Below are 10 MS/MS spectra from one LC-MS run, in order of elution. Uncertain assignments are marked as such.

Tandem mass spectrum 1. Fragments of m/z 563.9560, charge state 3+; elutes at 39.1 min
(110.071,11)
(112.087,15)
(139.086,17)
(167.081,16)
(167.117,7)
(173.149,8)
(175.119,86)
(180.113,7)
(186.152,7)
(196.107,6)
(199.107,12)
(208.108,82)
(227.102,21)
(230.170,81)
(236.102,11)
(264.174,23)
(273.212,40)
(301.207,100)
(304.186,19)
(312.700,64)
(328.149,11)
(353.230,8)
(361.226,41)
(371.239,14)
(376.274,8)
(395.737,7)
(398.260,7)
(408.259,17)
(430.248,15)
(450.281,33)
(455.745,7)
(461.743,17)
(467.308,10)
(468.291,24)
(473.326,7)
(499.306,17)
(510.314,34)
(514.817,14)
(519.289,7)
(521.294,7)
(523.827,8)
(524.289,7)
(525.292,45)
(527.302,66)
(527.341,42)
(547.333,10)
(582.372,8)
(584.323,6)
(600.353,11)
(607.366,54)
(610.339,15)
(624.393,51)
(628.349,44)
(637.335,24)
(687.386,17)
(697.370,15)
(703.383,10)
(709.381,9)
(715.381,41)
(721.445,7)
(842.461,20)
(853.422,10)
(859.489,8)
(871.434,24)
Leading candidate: [TMT6plex]-APQ[Deamidated]TS[Phospho]SSPPPVRR
Chance of being right: 60%
What each peak is: {"b1": 301.207, "y1": 175.119, "intact tag": 230.170, "b3": 527.302, "y5++": 312.700, "y5-NH3": 607.366, "y5": 624.393, "b4": 628.349, "y4": 527.341, "y6++": 361.226, "a1": 273.212, "y4-NH3": 510.314, "int(PPVR)": 450.281, "b7-H3PO4": 871.434, "y4++": 264.174, "int(PQ[Deamidated])": 227.102, "y5-NH3++": 304.186, "a3": 499.306, "b4-H2O": 610.339, "b5-H3PO4": 697.370, "imm R-NH3": 112.087, "int(PQ[Deamidated]-CO)": 199.107, "a4": 600.353, "int(PQ[Deamidated]T)": 328.149, "int(PPPVR)": 547.333, "b12-H3PO4++": 709.381, "int(PVR)": 353.230, "y6": 721.445, "b2": 398.260, "y7-H2O++": 395.737}

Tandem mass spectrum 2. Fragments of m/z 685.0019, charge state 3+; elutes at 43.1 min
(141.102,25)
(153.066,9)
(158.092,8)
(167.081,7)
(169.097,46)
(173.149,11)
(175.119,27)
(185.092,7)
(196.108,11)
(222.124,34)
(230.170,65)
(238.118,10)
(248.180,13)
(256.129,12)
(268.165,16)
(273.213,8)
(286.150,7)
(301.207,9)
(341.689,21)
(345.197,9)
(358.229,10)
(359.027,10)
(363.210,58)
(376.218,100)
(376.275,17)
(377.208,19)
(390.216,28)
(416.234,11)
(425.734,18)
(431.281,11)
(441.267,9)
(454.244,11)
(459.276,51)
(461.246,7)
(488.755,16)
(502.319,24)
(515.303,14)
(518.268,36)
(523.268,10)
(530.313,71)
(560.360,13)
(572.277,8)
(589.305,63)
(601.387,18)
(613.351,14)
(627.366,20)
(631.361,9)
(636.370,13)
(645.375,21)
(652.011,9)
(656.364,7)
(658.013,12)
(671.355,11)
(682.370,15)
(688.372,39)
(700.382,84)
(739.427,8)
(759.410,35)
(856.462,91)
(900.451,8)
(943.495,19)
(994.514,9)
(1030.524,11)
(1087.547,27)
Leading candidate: [TMT6plex]-AGTATS[Phospho]PAGSSPAVAGGTQR
Chance of being right: 98%
What each peak is: {"y9": 856.462, "b6-H3PO4": 700.382, "b4": 530.313, "intact tag": 230.170, "y6": 589.305, "b3": 459.276, "int(PA)": 169.097, "y7": 688.372, "y5": 518.268, "y8": 759.410, "y4-H2O++": 222.124, "y1": 175.119, "y12": 1087.547, "int(PA-CO)": 141.102, "a4": 502.319, "y10": 943.495, "int(PAV)": 268.165, "b5-H2O": 613.351, "int(SPA)": 256.129, "y11": 1030.524, "a3": 431.281, "int(SPA-H2O)": 238.118, "b2": 358.229, "b3-H2O": 441.267, "b5": 631.361, "b1": 301.207, "y1-NH3": 158.092, "y6-NH3": 572.277, "a1": 273.213, "y2-NH3": 286.150, "y4": 461.246, "int(SP)": 185.092, "int(SP-H2O)": 167.081}

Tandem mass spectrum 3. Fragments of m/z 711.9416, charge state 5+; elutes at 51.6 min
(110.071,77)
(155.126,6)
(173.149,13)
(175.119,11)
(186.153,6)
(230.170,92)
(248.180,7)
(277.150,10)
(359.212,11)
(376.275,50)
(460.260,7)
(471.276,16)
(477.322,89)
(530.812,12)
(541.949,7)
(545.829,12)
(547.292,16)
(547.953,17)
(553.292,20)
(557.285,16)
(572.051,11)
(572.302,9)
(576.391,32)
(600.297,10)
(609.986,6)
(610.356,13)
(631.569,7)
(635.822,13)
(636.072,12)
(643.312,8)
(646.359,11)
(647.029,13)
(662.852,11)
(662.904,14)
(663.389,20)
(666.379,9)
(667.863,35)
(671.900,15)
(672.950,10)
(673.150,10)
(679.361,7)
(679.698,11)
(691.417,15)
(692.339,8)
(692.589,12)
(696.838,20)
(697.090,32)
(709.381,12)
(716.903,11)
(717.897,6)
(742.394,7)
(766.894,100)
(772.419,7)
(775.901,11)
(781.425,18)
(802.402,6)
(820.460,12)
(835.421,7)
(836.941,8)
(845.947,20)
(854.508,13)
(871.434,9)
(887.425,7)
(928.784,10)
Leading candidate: [TMT6plex]-ETSVSK[TMT6plex]EDT[Phospho]DHEEK[TMT6plex]AS[Phospho]NEDVTK[TMT6plex] picked at isotope +1
Chance of being right: 90%
What each peak is: {"b10-H3PO4++": 766.894, "intact tag": 230.170, "y2": 477.322, "imm H": 110.071, "y1": 376.275, "b8++": 667.863, "y3": 576.391, "b3": 547.292, "y4": 691.417, "y5": 820.460, "b9-H3PO4++": 709.381, "b6++": 545.829, "b1": 359.212, "b4": 646.359, "b11-H3PO4++": 835.421, "b2": 460.260}

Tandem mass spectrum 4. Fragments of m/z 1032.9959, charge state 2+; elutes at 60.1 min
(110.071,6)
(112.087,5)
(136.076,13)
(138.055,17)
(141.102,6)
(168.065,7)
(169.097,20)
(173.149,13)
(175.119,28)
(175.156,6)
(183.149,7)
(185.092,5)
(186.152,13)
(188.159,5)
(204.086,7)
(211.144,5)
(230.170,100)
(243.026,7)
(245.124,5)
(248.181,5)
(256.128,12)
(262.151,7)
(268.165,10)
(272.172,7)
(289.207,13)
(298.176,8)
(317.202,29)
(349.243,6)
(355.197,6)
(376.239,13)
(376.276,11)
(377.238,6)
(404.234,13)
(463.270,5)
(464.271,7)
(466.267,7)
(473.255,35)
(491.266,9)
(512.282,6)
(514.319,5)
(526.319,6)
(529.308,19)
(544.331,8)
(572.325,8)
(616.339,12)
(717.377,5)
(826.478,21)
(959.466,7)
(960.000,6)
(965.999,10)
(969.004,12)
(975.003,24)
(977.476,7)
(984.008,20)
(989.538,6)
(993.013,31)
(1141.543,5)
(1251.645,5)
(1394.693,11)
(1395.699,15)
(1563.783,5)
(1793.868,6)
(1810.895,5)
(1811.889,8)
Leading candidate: [TMT6plex]-SSS[Phospho]VGSSSSYPISPAVSR picked at isotope +1
Chance of being right: 50%
Could also be: [TMT6plex]-SSSVGS[Phospho]SSSYPISPAVSR picked at isotope +1, probability 20%; [TMT6plex]-SSSVGSS[Phospho]SSYPISPAVSR picked at isotope +1, probability 10%; [TMT6plex]-SSSVGSSSS[Phospho]YPISPAVSR picked at isotope +1, probability 10%
What each peak is, assuming the first: {"intact tag": 230.170, "b3-H3PO4": 473.255, "b1": 317.202, "y1": 175.119, "y8": 826.478, "y5": 529.308, "y14 M+1": 1395.699, "imm Y": 136.076, "b2": 404.234, "a1": 289.207, "a2": 376.239, "y6": 616.339, "int(SPA)": 256.128, "y14": 1394.693, "int(PAV)": 268.165, "int(PIS)": 298.176, "b4-H3PO4": 572.325, "y2": 262.151, "b9-H3PO4": 977.476, "int(PISPA)": 466.267, "y5-NH3": 512.282, "int(SPAV)": 355.197, "y9": 989.538, "y2-NH3": 245.124, "imm R-NH3": 112.087}

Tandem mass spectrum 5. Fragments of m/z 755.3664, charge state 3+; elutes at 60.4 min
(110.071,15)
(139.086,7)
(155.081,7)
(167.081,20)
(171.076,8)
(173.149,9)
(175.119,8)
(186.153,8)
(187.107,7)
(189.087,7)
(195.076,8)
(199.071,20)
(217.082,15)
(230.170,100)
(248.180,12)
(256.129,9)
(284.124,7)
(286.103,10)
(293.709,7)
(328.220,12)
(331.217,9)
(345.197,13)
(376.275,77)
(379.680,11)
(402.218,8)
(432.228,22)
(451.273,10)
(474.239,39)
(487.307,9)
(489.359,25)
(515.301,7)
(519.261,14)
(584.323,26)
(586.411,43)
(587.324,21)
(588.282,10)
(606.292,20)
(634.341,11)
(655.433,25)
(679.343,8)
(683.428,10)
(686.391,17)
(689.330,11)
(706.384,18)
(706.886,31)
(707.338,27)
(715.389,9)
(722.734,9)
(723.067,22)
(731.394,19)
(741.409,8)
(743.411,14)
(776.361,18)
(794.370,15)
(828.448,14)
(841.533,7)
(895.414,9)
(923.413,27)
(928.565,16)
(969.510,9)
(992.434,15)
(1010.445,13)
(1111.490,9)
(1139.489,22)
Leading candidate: [TMT6plex]-SDSSTSESEVSSVS[Phospho]PLK[TMT6plex]
Chance of being right: 98%
What each peak is: {"intact tag": 230.170, "y1": 376.275, "y3": 586.411, "b5": 707.338, "b7": 923.413, "y4-H3PO4": 655.433, "y2": 489.359, "b9": 1139.489, "b2": 432.228, "b4": 606.292, "b6-H2O": 776.361, "y7-H3PO4": 928.565, "b6": 794.370, "b8-H2O": 992.434, "b3": 519.261, "b8": 1010.445, "y4-H3PO4++": 328.220, "b5-H2O": 689.330, "b4-H2O": 588.282, "a9": 1111.490, "a7": 895.414, "a5": 679.343, "y6-H3PO4": 841.533, "y3++": 293.709}

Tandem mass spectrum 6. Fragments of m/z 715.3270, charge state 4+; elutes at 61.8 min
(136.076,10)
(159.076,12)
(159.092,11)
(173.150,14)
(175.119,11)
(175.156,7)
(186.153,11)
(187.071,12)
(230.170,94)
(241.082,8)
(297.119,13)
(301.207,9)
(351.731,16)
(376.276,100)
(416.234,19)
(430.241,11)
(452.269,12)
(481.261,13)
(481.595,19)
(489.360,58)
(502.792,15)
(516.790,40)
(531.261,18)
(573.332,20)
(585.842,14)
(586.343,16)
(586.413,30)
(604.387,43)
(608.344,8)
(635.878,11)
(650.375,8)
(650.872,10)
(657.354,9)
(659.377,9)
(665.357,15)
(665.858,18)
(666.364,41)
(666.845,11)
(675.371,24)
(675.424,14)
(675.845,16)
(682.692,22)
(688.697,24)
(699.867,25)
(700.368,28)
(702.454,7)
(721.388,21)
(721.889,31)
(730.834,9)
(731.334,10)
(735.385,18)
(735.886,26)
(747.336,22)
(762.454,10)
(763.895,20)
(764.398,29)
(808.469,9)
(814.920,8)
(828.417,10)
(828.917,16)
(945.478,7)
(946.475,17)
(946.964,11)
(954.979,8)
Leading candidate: [TMT6plex]-K[TMT6plex]DSNELS[Phospho]DS[Phospho]AGEEDSADLK[TMT6plex] picked at isotope +1
Chance of being right: 90%
Could also be: [TMT6plex]-K[TMT6plex]DSNELS[Phospho]DSAGEEDS[Phospho]ADLK[TMT6plex] picked at isotope +1, probability 10%
What each peak is, assuming the first: {"y1": 376.276, "intact tag": 230.170, "y2": 489.360, "y3": 604.387, "b5++": 516.790, "b6++": 573.332, "b8-H3PO4++ M+1": 665.858, "b2++": 351.731, "b8-H3PO4++": 665.357, "y4": 675.424, "b4++": 452.269, "y6-H2O++": 430.241, "y5": 762.454, "b2": 702.454}

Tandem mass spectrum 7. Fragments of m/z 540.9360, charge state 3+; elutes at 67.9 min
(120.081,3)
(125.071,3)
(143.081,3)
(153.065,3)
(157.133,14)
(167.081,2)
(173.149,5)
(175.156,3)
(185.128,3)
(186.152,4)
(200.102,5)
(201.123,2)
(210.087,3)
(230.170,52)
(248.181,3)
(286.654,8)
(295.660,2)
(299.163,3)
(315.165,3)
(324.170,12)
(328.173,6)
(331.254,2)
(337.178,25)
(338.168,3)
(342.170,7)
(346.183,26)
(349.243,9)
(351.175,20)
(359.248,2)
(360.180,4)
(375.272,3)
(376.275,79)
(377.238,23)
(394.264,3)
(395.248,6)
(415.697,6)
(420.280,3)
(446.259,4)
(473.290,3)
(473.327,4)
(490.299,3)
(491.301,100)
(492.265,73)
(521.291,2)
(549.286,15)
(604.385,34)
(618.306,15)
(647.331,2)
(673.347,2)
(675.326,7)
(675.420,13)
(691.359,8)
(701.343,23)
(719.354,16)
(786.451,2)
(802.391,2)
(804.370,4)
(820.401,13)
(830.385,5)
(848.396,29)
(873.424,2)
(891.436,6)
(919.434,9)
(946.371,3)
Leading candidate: [TMT6plex]-FN[Deamidated]GST[Phospho]EALDK[TMT6plex]
Chance of being right: 70%
What each peak is: {"y2": 491.301, "y1": 376.275, "b2": 492.265, "intact tag": 230.170, "y3": 604.385, "b6-H3PO4": 848.396, "b1": 377.238, "b5-H3PO4": 719.354, "b4-H2O": 618.306, "b3": 549.286, "int(AL-CO)": 157.133, "y4": 675.420, "b7-H3PO4": 919.434, "a1": 349.243, "b6": 946.371, "imm F": 120.081, "int(AL)": 185.128, "y2-H2O": 473.290, "a3": 521.291, "y5-H2O": 786.451, "y1-NH3": 359.248}

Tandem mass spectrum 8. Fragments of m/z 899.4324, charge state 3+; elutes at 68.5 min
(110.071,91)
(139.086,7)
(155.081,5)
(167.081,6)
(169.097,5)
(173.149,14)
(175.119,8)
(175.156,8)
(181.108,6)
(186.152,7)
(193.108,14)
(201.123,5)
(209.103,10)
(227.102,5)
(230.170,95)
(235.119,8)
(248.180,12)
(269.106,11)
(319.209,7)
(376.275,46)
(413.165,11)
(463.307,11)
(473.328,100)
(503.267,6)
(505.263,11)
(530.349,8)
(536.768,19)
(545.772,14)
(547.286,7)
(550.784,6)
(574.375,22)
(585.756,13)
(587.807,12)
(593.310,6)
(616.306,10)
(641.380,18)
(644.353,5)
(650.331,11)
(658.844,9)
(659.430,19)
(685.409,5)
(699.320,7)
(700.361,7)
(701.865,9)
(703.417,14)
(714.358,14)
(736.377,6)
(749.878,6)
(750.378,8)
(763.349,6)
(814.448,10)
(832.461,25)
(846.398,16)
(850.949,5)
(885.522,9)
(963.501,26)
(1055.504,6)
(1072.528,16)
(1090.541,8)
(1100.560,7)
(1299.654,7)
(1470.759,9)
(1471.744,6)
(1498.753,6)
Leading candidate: [TMT6plex]-C[Carbamidomethyl]RS[Phospho]VELDLN[Deamidated]QAHMEETPK[TMT6plex]
Chance of being right: 90%
What each peak is: {"y2": 473.328, "intact tag": 230.170, "imm H": 110.071, "y1": 376.275, "y6": 963.501, "y5": 832.461, "y3": 574.375, "b10-H3PO4++": 714.358, "y4": 703.417, "int(HM)": 269.106, "y9++": 650.331, "y5-H2O": 814.448, "int(AH)": 209.103, "b11-H3PO4++ M+1": 750.378, "y7": 1100.560, "b9++": 699.320, "y9": 1299.654, "b11-H3PO4++": 749.878, "y7++": 550.784, "b10++": 763.349, "int(AH-CO)": 181.108, "b11-H3PO4": 1498.753, "y4-H2O": 685.409}

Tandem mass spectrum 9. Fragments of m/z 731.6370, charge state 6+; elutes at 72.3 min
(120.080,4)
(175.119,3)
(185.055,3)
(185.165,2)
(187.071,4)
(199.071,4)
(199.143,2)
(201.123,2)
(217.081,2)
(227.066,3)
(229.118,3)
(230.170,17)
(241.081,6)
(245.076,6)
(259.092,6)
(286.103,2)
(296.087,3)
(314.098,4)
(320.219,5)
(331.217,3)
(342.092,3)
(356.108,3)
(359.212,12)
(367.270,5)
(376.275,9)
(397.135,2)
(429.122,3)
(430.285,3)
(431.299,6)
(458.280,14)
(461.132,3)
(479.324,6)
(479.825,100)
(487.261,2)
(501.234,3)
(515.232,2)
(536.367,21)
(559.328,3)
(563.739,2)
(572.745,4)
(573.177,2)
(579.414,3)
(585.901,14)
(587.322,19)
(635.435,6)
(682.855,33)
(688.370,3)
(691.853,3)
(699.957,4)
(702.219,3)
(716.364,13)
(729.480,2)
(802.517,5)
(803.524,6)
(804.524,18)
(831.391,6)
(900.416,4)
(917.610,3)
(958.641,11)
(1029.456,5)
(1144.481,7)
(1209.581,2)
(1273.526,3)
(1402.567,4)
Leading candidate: [TMT6plex]-EVEEDS[Phospho]EDEEM[Oxidation]S[Phospho]EDEEDDS[Phospho]SGEEVVIPQK[TMT6plex]K[TMT6plex]
Chance of being right: 40%
Could also be: [TMT6plex]-EVEEDS[Phospho]EDEEM[Oxidation]S[Phospho]EDEEDDSS[Phospho]GEEVVIPQK[TMT6plex]K[TMT6plex], probability 35%; [TMT6plex]-EVEEDS[Phospho]EDEEM[Oxidation]SEDEEDDS[Phospho]S[Phospho]GEEVVIPQK[TMT6plex]K[TMT6plex], probability 25%
What each peak is, assuming the first: {"y4++": 479.825, "y5++": 536.367, "b3": 587.322, "intact tag": 230.170, "b2": 458.280, "y6++": 585.901, "b4": 716.364, "b1": 359.212, "y4": 958.641, "y1": 376.275, "b8-H3PO4": 1144.481, "y3++": 431.299, "y7++": 635.435, "b5": 831.391, "int(ED)": 245.076, "int(EE)": 259.092, "int(EE-H2O)": 241.081, "b7-H3PO4": 1029.456, "y2++": 367.270, "y4+++": 320.219, "b6-H3PO4": 900.416, "b10-H3PO4": 1402.567, "y8++": 699.957, "int(GE)": 187.071, "int(ED-H2O)": 227.066, "a2": 430.285, "int(VE)": 229.118, "b9-H3PO4": 1273.526, "a3": 559.328, "a1": 331.217, "a4": 688.370, "int(VV)": 199.143, "int(VE-CO)": 201.123, "int(ED-CO)": 217.081}

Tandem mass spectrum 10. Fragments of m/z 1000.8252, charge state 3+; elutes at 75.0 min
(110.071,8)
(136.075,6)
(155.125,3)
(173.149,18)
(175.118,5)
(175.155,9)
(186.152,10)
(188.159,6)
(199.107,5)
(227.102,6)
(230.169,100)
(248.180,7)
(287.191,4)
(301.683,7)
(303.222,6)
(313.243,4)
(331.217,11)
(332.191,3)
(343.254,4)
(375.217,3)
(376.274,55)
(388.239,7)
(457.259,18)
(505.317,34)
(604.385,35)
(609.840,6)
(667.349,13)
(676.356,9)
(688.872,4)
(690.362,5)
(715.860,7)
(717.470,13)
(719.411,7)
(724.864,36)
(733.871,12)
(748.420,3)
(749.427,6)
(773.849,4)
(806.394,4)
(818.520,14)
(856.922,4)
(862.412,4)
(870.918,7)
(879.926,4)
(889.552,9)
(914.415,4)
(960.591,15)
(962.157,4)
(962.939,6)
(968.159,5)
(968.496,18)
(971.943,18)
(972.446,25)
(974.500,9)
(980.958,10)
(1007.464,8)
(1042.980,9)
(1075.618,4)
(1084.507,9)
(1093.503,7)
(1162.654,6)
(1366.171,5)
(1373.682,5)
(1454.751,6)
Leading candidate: [TMT6plex]-TGSTSSK[TMT6plex]EDDYESDAAT[Phospho]IVQ[Deamidated]K[TMT6plex]
Chance of being right: 35%
Could also be: [TMT6plex]-TGS[Phospho]TSSK[TMT6plex]EDDYESDAATIVQK[TMT6plex] picked at isotope +1, probability 30%
What each peak is, assuming the first: {"intact tag": 230.169, "y1": 376.274, "b10-H2O++": 724.864, "y3": 604.385, "y2": 505.317, "b14-NH3++": 972.446, "b14-H2O++": 971.943, "b3-H2O": 457.259, "y4": 717.470, "b9-H2O++": 667.349, "b10++": 733.871, "b1": 331.217, "b14++": 980.958, "b9++": 676.356, "b16-H2O++": 1042.980, "b15-H2O++": 1007.464, "b17-H3PO4++": 1093.503, "b2": 388.239, "b12-H2O++": 870.918, "b8-H2O++": 609.840, "imm Y": 136.075, "a1": 303.222, "p-H3PO4+++": 968.159, "b12++": 879.926, "b11-H2O++": 806.394}

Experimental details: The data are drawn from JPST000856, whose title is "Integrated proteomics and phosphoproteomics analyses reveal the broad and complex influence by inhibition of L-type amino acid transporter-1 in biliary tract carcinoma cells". The origin of the sample is Homo sapiens. Conditions of this sample: strain: HuCCT1; material: biliary tract cancer cells; extract: IMAC phosphopeptide enrichment. The proteins were cleaved with trypsin. Spectrometer: Q Exactive.